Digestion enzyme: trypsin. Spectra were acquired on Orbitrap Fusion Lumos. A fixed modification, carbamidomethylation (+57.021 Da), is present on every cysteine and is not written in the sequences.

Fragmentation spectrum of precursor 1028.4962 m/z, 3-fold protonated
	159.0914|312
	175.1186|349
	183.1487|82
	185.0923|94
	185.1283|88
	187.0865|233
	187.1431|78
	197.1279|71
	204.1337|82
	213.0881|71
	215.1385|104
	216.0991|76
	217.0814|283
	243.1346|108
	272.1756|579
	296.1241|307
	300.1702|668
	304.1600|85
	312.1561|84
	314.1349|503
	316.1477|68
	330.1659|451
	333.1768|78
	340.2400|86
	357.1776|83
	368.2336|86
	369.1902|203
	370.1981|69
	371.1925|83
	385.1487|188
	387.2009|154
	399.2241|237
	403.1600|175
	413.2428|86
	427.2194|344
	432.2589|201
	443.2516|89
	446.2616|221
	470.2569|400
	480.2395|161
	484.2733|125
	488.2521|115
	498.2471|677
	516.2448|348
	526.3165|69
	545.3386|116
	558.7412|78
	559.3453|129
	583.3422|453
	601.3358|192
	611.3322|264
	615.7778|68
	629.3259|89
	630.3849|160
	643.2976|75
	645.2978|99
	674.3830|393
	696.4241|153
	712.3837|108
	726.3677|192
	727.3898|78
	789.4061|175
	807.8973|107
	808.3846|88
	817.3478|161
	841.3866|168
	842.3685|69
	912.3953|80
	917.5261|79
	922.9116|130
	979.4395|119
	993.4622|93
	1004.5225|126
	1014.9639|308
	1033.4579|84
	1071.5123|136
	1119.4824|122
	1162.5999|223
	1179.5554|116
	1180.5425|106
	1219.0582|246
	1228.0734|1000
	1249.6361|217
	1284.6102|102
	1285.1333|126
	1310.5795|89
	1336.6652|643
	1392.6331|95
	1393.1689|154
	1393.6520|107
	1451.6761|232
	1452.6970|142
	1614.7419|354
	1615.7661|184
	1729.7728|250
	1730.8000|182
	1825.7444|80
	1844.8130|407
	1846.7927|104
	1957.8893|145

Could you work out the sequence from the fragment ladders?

The 3+ precursor ion, m/z 1028.4962, has neutral mass 3082.467 Da.

The y-ion series, read from the C-terminus, with a start of 19.018 (water plus a proton):
y1 175.1186: +156.1008 = R
y2 304.1600: +129.0414 = E
y3 432.2589: +128.0989 = K
y4 545.3386: +113.0797 = L/I
y5 674.3830: +129.0444 = E
y6 789.4061: +115.0231 = D
y8 1004.5225: +215.1164 = a gap that fits K + S (order open)
y10 1162.5999: +158.0774 = a gap that fits A + S, or G + T (order open)
y11 1249.6361: +87.0362 = S
y12 1336.6652: +87.0291 = S
y13 1451.6761: +115.0109 = D
y14 1614.7419: +163.0658 = Y
y15 1729.7728: +115.0309 = D
y16 1844.8130: +115.0402 = D
y17 1957.8893: +113.0763 = L/I
Intact peptide (MH+) less the final y ion: 1125.58 = a stretch that the mass alone does not identify

In the b series, reading runs from the N-terminus and begins at a proton (1.007):
b2 300.1702: +299.1629 = a gap that fits L/I + W (order open)
b3 387.2009: +87.0307 = S
b4 516.2448: +129.0439 = E
b5 629.3259: +113.0811 = L/I
b6 726.3677: +97.0418 = P

Across the two ladders, b 726.3677 to the complement of y 1957.8893: 400.22 = a stretch that the mass alone does not identify

What the steps support is (299.1629 Da)SELP(400.22 Da)LDDYDSS(158.0774 Da)(215.1164 Da)DELKER; they leave the rest open. L = Leu or Ile.

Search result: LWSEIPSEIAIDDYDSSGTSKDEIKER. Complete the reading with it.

299.1629 = LW (calculated 299.163)
400.22 = SEIA (calculated 400.196)
158.0774 = GT (calculated 158.069)
215.1164 = SK (calculated 215.127)
The whole peptide comes to 3082.462 Da, against 3082.467 measured.

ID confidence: confident
Interpreted peaks: 175.12 -> y1 +R; 304.16 -> y2 +E; 432.26 -> y3 +K; 545.34 -> y4 +I; 674.38 -> y5 +E; 789.41 -> y6 +D; 1004.52 -> y8 +SK; 1162.60 -> y10 +GT; 1249.64 -> y11 +S; 1336.67 -> y12 +S; 1451.68 -> y13 +D; 1614.74 -> y14 +Y; 807.90 -> y14(2+); 1729.77 -> y15 +D; 1844.81 -> y16 +D; 922.91 -> y16(2+); 1957.89 -> y17 +I; 979.44 -> y17(2+); 1014.96 -> y18(2+) +A; 1071.51 -> y19(2+) +I; 1179.56 -> y21(2+) +SE; 1228.07 -> y22(2+) +P; 1284.61 -> y23(2+) +I; 1392.63 -> y25(2+) +SE; 300.17 -> b2 +LW; 387.20 -> b3 +S; 516.24 -> b4 +E; 629.33 -> b5 +I; 726.37 -> b6 +P; 1219.06 -> y22-H2O(2+); 369.19 -> b3-H2O; 272.18 -> a2; 601.34 -> a5; 185.09 -> internal PS; 185.13 -> internal IA; 215.14 -> internal EI-CO; 217.08 -> internal SE; 243.13 -> internal EI; 296.12 -> internal PSE-H2O; 312.16 -> internal SEI-H2O; 314.13 -> internal PSE; 330.17 -> internal SEI; 385.15 -> internal WSE-H2O; 403.16 -> internal WSE; 427.22 -> internal SEIP; 159.09 -> W immonium